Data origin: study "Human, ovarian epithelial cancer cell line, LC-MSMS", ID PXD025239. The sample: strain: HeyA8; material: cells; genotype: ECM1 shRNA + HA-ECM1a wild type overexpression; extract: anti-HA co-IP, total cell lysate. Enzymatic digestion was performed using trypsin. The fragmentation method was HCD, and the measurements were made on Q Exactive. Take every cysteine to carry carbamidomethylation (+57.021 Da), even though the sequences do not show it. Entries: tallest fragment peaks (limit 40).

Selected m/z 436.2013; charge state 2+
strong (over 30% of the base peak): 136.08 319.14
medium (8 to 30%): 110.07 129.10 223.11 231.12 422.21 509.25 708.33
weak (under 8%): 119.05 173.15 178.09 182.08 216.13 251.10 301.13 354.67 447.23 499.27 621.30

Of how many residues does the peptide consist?
7 residues.

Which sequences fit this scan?
YSSSKHY 0.99

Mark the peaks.
imm. H 110.07
imm. Y 136.08
y1 182.08
int(SK) 216.13
a2 223.11
b2 251.10
y2-H2O 301.13
y2 319.14
y6 2+ 354.67
y3 447.23
y5 621.30
y6 708.33

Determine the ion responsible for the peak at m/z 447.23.
The peak at m/z 447.23 is assigned to y3, which represents the last 3 residues (KHY), charge 1+.

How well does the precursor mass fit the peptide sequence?
Since the calculated m/z is 436.2009, the error works out to +1.0 ppm.

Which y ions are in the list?
y1, y2, y3, y5 and y6.

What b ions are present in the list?
b2.